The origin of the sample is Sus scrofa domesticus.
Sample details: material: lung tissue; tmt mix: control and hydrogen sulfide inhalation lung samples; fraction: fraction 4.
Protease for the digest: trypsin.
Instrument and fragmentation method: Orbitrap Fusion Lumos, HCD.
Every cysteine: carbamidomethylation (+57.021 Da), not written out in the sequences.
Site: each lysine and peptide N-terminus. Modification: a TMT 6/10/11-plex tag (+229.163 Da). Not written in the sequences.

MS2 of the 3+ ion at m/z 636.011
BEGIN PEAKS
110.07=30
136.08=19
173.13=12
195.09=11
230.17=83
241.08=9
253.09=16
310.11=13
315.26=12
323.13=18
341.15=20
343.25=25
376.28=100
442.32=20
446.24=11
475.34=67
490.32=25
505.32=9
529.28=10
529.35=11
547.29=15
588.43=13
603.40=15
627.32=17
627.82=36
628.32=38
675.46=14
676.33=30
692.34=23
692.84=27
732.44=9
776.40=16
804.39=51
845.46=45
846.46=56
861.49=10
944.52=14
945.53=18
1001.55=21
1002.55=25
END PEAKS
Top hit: SETEQLQEELNK
How sure: very strong
Could also be: none
Elemental formula: C75[13C]8H138N18[15N]2O30
Share of listed intensity explained: 37%
Bond coverage: 9 of 11
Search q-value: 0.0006
Order not shown by the fragments: S1-E2, L6-Q7
Assignments: 230.17 whole tag, 376.28 y1, 446.24 b2, 490.32 y2, 529.28 b3-18, 547.29 b3, 603.40 y3, 676.33 b4, 732.44 y4, 776.40 a5, 804.39 b5, 861.49 y5
Likely also present: IVSSNDVGHDEYSTQSLVK/4 at m/z 634.84, with 442.32 b2, 475.34 y2, 529.35 b3, 588.43 y3, 675.46 y4, 845.46 b6, 944.52 b7, 1001.55 b8